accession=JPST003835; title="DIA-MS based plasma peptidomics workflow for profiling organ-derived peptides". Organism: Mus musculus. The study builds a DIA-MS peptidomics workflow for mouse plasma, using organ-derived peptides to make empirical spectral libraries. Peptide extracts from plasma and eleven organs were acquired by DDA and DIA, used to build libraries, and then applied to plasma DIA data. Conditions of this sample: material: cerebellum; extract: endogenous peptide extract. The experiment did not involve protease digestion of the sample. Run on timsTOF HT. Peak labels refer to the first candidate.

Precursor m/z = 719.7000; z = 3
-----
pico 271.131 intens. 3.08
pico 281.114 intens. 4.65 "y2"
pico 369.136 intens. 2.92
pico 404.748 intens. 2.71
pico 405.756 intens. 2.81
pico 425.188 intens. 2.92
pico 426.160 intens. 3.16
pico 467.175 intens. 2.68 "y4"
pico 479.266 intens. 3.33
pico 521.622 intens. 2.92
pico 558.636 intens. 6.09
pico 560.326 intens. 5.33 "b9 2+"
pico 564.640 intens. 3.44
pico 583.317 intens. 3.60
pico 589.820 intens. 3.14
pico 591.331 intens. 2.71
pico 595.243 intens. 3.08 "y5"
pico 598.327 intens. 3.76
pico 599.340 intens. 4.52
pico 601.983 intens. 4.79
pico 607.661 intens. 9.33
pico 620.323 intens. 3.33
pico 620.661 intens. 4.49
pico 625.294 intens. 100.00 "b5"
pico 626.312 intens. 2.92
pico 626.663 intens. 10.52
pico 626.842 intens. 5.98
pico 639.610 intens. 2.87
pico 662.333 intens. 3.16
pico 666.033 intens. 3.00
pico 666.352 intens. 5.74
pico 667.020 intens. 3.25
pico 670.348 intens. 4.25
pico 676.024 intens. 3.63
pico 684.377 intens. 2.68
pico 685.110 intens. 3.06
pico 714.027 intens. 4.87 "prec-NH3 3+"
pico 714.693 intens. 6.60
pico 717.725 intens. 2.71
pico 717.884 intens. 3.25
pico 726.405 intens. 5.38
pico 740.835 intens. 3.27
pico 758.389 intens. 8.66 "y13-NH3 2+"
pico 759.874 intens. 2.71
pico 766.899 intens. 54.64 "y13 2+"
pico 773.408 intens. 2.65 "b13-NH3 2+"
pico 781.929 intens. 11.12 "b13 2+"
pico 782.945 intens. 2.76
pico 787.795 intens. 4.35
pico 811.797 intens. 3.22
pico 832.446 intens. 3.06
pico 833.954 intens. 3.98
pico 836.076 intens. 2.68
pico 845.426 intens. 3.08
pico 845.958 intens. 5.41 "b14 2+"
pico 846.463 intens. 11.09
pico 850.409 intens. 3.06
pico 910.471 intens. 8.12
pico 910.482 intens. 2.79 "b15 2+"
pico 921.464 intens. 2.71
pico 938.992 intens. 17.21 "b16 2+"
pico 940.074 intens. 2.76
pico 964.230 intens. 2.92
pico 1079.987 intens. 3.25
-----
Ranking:
- [-17.0265]-QLERDPRIKMALQQEGFD (confidence 90%)
Elemental formula: C93H149N27O30S
Calculated monoisotopic mass: 2156.0684 Da
Error: +4.5 ppm
Intensity explained: 52%
Bond coverage: 6 of 17
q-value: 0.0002
Species: Mus musculus
Measured neutral mass: 2156.078 Da
Order taken from the database: Q1-D5, P6-K9, M10-Q13, F17-D18